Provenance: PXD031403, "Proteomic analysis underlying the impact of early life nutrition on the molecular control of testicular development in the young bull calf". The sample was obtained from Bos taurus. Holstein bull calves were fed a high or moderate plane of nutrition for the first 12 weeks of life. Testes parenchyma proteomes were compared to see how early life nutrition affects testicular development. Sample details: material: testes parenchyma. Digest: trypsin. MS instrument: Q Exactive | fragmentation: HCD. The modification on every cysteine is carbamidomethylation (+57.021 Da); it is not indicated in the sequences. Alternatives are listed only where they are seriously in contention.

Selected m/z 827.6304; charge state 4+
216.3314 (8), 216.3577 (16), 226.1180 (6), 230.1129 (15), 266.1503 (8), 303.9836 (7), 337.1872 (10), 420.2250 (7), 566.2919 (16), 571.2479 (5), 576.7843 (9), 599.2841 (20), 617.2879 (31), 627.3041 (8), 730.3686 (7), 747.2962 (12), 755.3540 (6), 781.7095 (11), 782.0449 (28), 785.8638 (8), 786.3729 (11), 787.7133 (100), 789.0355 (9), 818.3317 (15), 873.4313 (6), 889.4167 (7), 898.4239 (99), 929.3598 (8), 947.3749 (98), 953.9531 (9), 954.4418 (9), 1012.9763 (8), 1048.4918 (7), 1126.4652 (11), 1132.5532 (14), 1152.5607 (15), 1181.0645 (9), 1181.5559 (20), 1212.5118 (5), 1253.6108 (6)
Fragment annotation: 617.2879 = y5 | 730.3686 = y6 | 1152.5607 = y10 | 576.7843 = y10^2 | 1253.6108 = y11 | 627.3041 = y11^2 | 785.8638 = y14^2 | 898.4239 = y16^2 | 599.2841 = y16^3 | 1012.9763 = y18^2 | 1048.4918 = y19^2 | 1181.0645 = y22^2 | 787.7133 = y22^3 | 747.2962 = b6 | 818.3317 = b7 | 947.3749 = b8 | 571.2479 = b10^2 | 1212.5118 = b11 | 889.4167 = y16-H2O^2 | 929.3598 = b8-H2O | 226.1180 = internal QP | 230.1129 = internal TQ | 266.1503 = internal PPA | 337.1872 = internal PPAA | 566.2919 = internal PPAATQ | 1181.5559 = y22^2 13C
Candidates, best first:
  KCEAEEAEPPAATQPQTSETPTSHLPESER, 0.90
Formula: C136H215N39O55S
Theoretical neutral mass: 3306.4946 Da
Error: -0.6 ppm
Bonds covered: 12 of 29
Protein's organism: Bos taurus
Stretches of unproven order: K1-E6, T13-Q14, P15-Q16, T17-E19, P21-H24, P26-R30